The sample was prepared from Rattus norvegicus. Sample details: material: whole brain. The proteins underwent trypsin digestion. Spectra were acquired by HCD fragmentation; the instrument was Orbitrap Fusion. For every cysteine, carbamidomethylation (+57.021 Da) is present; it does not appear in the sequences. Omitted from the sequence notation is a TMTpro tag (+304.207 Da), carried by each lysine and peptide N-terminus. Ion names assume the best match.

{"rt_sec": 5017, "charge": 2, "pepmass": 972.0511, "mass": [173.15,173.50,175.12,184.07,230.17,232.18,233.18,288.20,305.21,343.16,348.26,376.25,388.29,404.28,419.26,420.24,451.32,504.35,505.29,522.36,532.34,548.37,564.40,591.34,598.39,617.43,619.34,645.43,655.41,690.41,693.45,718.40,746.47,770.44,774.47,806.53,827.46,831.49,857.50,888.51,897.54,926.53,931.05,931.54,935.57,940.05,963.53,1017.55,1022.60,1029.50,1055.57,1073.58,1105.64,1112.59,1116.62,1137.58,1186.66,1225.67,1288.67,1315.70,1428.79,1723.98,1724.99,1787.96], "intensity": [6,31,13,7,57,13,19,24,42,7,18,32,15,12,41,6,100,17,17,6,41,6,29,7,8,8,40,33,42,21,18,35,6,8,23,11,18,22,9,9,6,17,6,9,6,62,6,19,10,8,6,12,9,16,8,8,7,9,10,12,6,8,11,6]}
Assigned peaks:
ion	m/z
whole tag	305.21
b1+	419.26
y1+	451.32
a2+	504.35
b2+	532.34
y2+	564.40
a3+	617.43
b3+	645.43
y3+	693.45
a4+	746.47
b4+	774.47
y4+	806.53
b5-CH4SO+	857.50
y5+	935.57
p-CH4SO++	940.05
p-NH3++	963.53
y6+	1022.60
b7-CH4SO+	1073.58
y7-CH4SO+	1105.64
b7+	1137.58
b8-CH4SO+	1186.66
b9-CH4SO+	1315.70
b10-CH4SO+	1428.79
Peptide call: NLIEM(ox)SELEIK [0.99]
Modified residues: oxidation on M5 | Theoretical neutral mass: 1942.0942 Da | Precursor mass error: -3.4 ppm | Matched intensity: 45% | Cleavages seen: 10 of 10 | Order not fixed by the main ion series: none